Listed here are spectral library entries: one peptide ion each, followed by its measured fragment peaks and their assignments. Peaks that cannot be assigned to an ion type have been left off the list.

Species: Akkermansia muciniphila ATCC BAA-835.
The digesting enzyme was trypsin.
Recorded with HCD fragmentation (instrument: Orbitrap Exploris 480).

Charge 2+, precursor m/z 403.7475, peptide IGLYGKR
136.076|7 = Y immonium
143.118|8 = a2
158.094|1 = y1-NH3
171.113|14 = b2
175.119|19 = y1
186.125|2 = internal GK
262.153|6 = y4^2
284.197|4 = b3
303.215|1 = y2
318.695|10 = y5^2
343.210|2 = y3-NH3
347.205|26 = y6^2
360.236|20 = y3
429.246|5 = b4-H2O
506.272|3 = y4-NH3
523.298|53 = y4
636.383|22 = y5
676.376|5 = y6-NH3
693.404|100 = y6
Confidence: 99%

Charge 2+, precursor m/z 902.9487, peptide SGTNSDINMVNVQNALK
129.102|28 = y1-H2O
147.113|16 = y1
202.082|11 = internal NS
228.098|8 = b3-H2O
246.108|9 = b3
260.196|9 = y2
331.235|14 = y3
342.141|11 = b4-H2O
360.151|8 = b4
429.173|10 = b5-H2O
445.277|22 = y4
447.182|9 = b5
544.201|26 = b6-H2O
545.186|12 = b6-NH3
556.306|9 = y5-NH3
562.210|25 = b6
573.339|32 = y5
657.287|15 = b7-H2O
658.272|12 = b7-NH3
672.407|21 = y6
675.294|12 = b7
769.410|8 = y7-NH3
772.325|8 = b8-NH3
786.446|74 = y7
885.519|66 = y8
920.383|10 = b9
1016.557|53 = y9
1113.570|11 = y10-NH3
1130.601|100 = y10
1243.682|34 = y11
1358.715|29 = y12
1445.747|21 = y13
Confidence: 99%

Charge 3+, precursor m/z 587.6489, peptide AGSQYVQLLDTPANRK
101.071|35 = a2
129.066|29 = b2
129.102|16 = y1-H2O
136.076|11 = Y immonium
198.087|12 = b3-H2O
216.097|33 = b3
228.133|16 = internal VQ
229.120|8 = internal LD
293.176|29 = y5^2
326.146|15 = b4-H2O
341.216|12 = internal VQL
343.700|18 = y6^2
379.162|8 = internal SQY
391.197|29 = internal QYV
488.292|9 = y4
504.281|11 = internal YVQL
507.224|9 = b5
514.300|13 = y9^2
569.323|19 = y10-H2O^2
569.814|25 = y10-NH3^2
578.325|30 = y10^2
585.346|99 = y5
627.863|39 = y11^2
686.393|65 = y6
709.393|63 = y12^2
734.356|13 = b7
764.909|17 = y13-NH3^2
773.431|12 = y13^2
783.409|11 = y7-H2O
784.394|8 = y7-NH3
801.421|100 = y7
816.943|11 = y14^2
845.451|15 = y15^2
847.429|11 = b8
914.504|59 = y8
1027.587|40 = y9
1155.655|18 = y10
Confidence: 99%

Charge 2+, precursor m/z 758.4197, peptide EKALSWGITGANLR
175.119|12 = y1
228.134|5 = internal NL
240.134|34 = b2-H2O
258.145|15 = b2
311.172|14 = b3-H2O
329.182|34 = b3
414.270|4 = a4
424.256|9 = b4-H2O
442.267|13 = b4
511.287|7 = b5-H2O
529.298|7 = b5
530.305|14 = y5
631.352|35 = y6
685.388|5 = y13-NH3^2
693.890|11 = y13^2
697.369|7 = b6-H2O
715.380|6 = b6
744.439|13 = y7
749.411|29 = prec-H2O^2
772.398|4 = b7
801.458|83 = y8
885.484|4 = b8
987.537|64 = y9
1056.566|5 = y10-H2O
1074.570|100 = y10
1187.656|39 = y11
1258.689|51 = y12
Confidence: 99%

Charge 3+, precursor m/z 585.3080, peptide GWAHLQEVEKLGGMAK
102.055|12 = E immonium
110.071|23 = H immonium
129.102|100 = y1-H2O
130.086|26 = y1-NH3
147.113|37 = y1
209.103|29 = internal AH
216.113|37 = a2
218.150|19 = y2
244.108|50 = b2
251.150|13 = internal HL
322.186|13 = internal AHL
352.710|7 = y7^2
406.213|7 = y4
411.699|10 = b7^2
424.211|11 = a4
452.204|17 = b4
463.234|50 = y5
466.766|12 = y9^2
480.592|19 = y13^3
480.929|23 = y13^3 isotope
504.272|27 = y14^3
537.296|18 = a5
565.290|15 = b5
576.318|73 = y6
651.857|27 = y12^2
693.347|18 = b6
704.412|28 = y7
720.388|46 = y13^2
755.908|47 = y14^2
794.394|6 = a7
804.397|6 = b15^2
822.386|45 = b7
833.454|36 = y8
921.456|26 = b8
932.518|12 = y9
1050.503|24 = b9
1061.559|13 = y10
1189.632|13 = y11
1302.708|12 = y12
Confidence: 99%